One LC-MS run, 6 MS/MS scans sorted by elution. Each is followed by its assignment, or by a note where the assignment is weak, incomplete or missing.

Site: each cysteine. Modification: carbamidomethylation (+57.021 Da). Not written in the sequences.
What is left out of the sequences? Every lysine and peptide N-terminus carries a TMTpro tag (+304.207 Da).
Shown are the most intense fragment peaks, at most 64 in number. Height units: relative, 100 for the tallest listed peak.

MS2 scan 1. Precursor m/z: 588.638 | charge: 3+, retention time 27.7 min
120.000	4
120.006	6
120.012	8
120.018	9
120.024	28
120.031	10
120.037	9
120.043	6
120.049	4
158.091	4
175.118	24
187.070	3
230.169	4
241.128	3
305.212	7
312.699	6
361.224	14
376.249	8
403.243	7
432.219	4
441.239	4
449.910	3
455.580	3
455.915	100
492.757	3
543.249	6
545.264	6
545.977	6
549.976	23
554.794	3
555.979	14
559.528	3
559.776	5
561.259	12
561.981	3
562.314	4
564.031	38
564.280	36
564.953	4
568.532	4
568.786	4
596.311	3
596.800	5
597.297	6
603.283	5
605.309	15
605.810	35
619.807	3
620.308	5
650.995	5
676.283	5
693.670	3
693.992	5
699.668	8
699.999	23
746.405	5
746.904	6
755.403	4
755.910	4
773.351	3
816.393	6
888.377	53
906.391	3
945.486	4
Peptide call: APQTSSS[+79.9663]PPPVRR (45%); or APQTS[+79.9663]SSPPPVRR (15%); or APQTSS[+79.9663]SPPPVRR (15%); or APQT[+79.9663]SSSPPPVRR (15%)
Source protein: Serine/arginine repetitive matrix protein 1 (SRRM1, Q8IYB3); Protein positions: 690-702; Precursor neutral mass: 1762.892 Da
Assigned peaks for the leading candidate: y1 +R (175.118), y5(2+) (312.699), y6(2+) +P (361.224), b1 +A (376.249), y1-NH3 (158.091), b7-H3PO4 (945.486), b12-H3PO4(2+) (746.405), parent-H3PO4(3+) (555.979), intact tag (305.212), b12-H3PO4(2+) M+1 (746.904)

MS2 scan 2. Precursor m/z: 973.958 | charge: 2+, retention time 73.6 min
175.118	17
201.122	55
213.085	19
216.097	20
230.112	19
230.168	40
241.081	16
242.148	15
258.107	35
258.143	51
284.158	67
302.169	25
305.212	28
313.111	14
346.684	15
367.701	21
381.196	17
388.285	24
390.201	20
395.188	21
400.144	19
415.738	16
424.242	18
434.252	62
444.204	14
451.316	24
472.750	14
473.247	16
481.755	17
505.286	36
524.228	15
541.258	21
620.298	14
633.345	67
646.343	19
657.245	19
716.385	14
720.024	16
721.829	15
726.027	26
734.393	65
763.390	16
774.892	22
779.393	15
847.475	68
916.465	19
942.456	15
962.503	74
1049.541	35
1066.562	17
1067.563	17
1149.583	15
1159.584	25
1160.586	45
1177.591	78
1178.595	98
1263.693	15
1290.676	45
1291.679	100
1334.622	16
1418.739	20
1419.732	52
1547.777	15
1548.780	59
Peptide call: EAQTLDSQIQETS[+79.9663]I (90%); or EAQTLDSQIQET[+79.9663]SI (5%)
Molecular formula: C72[13C]7H133N18[15N]2O34P; Share of listed intensity explained: 44%; Precursor neutral mass: 1945.901 Da
Assigned peaks for the leading candidate: y3 +TS[+79.9663]I (400.144), y5 +QE (657.245), b1 +E (434.252), b2 +A (505.286), b3 +Q (633.345), b4 +T (734.393), b5 +L (847.475), b6 +D (962.503), b7 +S (1049.541), b8 +Q (1177.591), b9 +I (1290.676), b10 +Q (1418.739), b11 +E (1547.777), y2-H3PO4 (201.122), y3-H3PO4 (302.169), b4-H2O (716.385), b8-H2O (1159.584), int. LDSQ (444.204), intact tag (305.212), b8 M+1 (1178.595)

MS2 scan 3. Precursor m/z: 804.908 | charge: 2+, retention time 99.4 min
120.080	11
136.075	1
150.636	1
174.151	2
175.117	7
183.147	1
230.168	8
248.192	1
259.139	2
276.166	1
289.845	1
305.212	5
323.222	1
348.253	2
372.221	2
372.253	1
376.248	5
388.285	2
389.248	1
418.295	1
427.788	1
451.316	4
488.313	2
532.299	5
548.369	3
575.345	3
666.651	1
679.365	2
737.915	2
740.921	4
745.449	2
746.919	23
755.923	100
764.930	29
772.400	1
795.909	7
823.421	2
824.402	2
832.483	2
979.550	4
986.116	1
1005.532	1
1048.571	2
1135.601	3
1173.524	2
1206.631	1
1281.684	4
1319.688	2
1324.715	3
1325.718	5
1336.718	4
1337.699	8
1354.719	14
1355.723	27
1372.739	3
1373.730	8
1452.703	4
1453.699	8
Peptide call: ASS[+79.9663]FSGISVLTR (85%); or AS[+79.9663]SFSGISVLTR (10%)
Molecular formula: C61[13C]7H115N16[15N]2O24P; Share of listed intensity explained: 49%; Precursor neutral mass: 1607.801 Da
Assigned peaks for the leading candidate: y1 +R (175.117), y2 +T (276.166), y3 +L (389.248), y4 +V (488.313), y5 +S (575.345), y7 +GI (745.449), y8 +S (832.483), y9 +F (979.550), b1 +A (376.248), y2-NH3 (259.139), y3-NH3 (372.221), y10-H3PO4 (1048.571), y11-H3PO4 (1135.601), b3-H3PO4 (532.299), b4-H3PO4 (679.365), b6-H3PO4 (823.421), b11-H3PO4 (1336.718), a1 (348.253), parent-H3PO4(2+) (755.923), parent-H2O(2+) (795.909), F immonium (120.080), intact tag (305.212)

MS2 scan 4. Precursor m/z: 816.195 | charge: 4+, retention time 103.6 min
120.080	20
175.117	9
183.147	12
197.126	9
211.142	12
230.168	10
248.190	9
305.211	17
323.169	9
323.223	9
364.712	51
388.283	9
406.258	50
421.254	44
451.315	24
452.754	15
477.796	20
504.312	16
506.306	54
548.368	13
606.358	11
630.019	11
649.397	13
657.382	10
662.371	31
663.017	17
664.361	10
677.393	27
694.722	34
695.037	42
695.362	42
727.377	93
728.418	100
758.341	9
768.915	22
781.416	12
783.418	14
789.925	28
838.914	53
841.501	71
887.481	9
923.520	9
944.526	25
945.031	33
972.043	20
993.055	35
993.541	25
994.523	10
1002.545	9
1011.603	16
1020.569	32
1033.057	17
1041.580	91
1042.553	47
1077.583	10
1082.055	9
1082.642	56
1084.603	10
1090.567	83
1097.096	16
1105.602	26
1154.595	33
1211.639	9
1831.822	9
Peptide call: TPPGALLGAPPPLVPAPRPSS[+79.9663]PPRGPGPAR (70%); or TPPGALLGAPPPLVPAPRPS[+79.9663]SPPRGPGPAR (20%)
Source protein: Probable fibrosin-1 (FBRS, Q9HAH7); Protein positions: 428-457; Precursor neutral mass: 3260.751 Da
Assigned peaks for the leading candidate: y1 +R (175.117), y9(2+) (452.754), y16(2+) (838.914), y21(2+) (1090.567), y21(3+) (727.377), y23(2+) +GA (1154.595), b1 +T (406.258), b4 +PPG (657.382), b5 +A (728.418), b6 +L (841.501), b8 +LG (1011.603), b9 +A (1082.642), y9-NH3 (887.481), y16-H3PO4(2+) (789.925), y19-H3PO4(2+) (944.526), y20-H3PO4(2+) (993.055), y21-H3PO4(2+) (1041.580), y21-NH3(2+) (1082.055), y23-H3PO4(2+) (1105.602), int. PL-CO (183.147), int. VP (197.126), int. PL (211.142), int. PPGA (323.169), int. PPPLV (504.312), intact tag (305.211), y19-H3PO4(2+) M+1 (945.031)

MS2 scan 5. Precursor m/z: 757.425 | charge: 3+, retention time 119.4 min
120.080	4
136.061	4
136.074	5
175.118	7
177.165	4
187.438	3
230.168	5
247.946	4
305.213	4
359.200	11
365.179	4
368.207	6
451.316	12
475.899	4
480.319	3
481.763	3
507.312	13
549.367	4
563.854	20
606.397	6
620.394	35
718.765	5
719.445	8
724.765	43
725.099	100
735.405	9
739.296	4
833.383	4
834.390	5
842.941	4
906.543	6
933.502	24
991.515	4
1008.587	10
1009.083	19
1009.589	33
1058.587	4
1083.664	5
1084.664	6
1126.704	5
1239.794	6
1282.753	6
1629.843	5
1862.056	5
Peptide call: KFELLPTPPLS[+79.9663]PSR (90%)
Molecular formula: C90[13C]14H171N20[15N]4O29P; Share of listed intensity explained: 63%; Precursor neutral mass: 2269.253 Da
Assigned peaks: y1 +R (175.118), y3 +PS (359.200), y7 (833.383), b3(2+) +KFE (507.312), b4 +L (1126.704), b4(2+) (563.854), b5 +L (1239.794), b5(2+) (620.394), b7(2+) +PT (719.445), y7-H3PO4 (735.405), y7-H3PO4(2+) (368.207), y9-H3PO4 (933.502), parent-H3PO4(3+) (724.765), F immonium (120.080), intact tag (305.213), parent-H3PO4(3+) M+1 (725.099), y7 M+1 (834.390)

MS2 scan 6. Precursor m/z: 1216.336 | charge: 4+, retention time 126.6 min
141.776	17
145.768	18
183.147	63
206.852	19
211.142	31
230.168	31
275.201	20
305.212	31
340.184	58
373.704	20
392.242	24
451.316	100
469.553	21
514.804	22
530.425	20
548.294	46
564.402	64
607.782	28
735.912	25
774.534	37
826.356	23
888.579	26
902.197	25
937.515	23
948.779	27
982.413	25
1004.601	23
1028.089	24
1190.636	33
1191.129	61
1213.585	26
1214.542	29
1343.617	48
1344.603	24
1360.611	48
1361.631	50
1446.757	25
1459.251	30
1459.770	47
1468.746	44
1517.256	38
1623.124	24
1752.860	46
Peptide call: SSS[+79.9663]PTSS[+79.9663]LTQPIEMPTLSSSPTEERPTVGPGQQDNPLLK (20%); or SSS[+79.9663]PTS[+79.9663]SLTQPIEMPTLSSSPTEERPTVGPGQQDNPLLK (15%)
Precursor neutral mass: 4861.315 Da
Assigned peaks for the leading candidate: y1 +K (451.316), y2 +L (564.402), y4 +PL (774.534), y5 +N (888.579), y11(2+) (735.912), y19(2+) (1190.636), b1 +S (392.242), b3-H3PO4 (548.294), b5-H2O (826.356), b9-H3PO4 (1214.542), int. PIE (340.184), intact tag (305.212), y19(2+) M+1 (1191.129)

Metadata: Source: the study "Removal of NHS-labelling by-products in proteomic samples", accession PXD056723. Species listed for the study: Homo sapiens and Bos taurus. Protease: trypsin. Spectra were recorded on Orbitrap Ascend using HCD fragmentation.